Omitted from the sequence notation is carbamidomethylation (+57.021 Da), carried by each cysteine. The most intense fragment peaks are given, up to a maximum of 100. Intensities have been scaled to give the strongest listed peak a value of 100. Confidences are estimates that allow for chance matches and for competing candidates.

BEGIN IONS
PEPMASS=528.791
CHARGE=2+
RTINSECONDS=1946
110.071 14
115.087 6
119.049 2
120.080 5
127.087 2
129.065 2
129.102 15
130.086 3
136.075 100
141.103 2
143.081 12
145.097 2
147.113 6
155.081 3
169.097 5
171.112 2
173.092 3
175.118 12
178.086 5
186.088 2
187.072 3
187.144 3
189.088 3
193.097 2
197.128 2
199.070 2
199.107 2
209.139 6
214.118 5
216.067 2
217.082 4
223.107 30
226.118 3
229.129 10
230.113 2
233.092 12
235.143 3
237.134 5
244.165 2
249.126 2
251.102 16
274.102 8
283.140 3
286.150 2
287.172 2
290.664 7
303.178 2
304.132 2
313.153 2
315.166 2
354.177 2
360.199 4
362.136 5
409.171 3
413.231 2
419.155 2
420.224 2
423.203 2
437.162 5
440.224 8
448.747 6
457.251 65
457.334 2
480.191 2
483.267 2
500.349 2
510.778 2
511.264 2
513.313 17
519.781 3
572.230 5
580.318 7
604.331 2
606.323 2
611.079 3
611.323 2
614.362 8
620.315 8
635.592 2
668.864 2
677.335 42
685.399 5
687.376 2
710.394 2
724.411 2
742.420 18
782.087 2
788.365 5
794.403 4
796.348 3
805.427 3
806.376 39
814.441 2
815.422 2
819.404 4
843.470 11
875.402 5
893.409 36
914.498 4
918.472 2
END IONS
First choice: AAATGATPIAGR
Posterior probability: 0.99
Molecular formula: C44H77N15O15 | Calculated monoisotopic mass: 1055.5724 Da | Intensity explained: 16%
Peak labels: y8 at 742.42 | y5 at 513.31 | b2 at 143.08 | y1 at 175.12 | y9 at 843.47 | y6 at 614.36 | a2 at 115.09 | y10-H2O++ at 448.75 | y7 at 685.40 | b3 at 214.12 | y10 at 914.50 | y9-H2O++ at 413.23 | y3 at 303.18 | b4 at 315.17 | b5-H2O at 354.18 | y3-NH3 at 286.15 | a4 at 287.17 | y8-H2O at 724.41

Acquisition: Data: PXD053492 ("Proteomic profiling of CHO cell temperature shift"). The sample was prepared from Cricetulus griseus. Protease for the digest: trypsin. Note that the data were acquired on Orbitrap Eclipse with HCD fragmentation.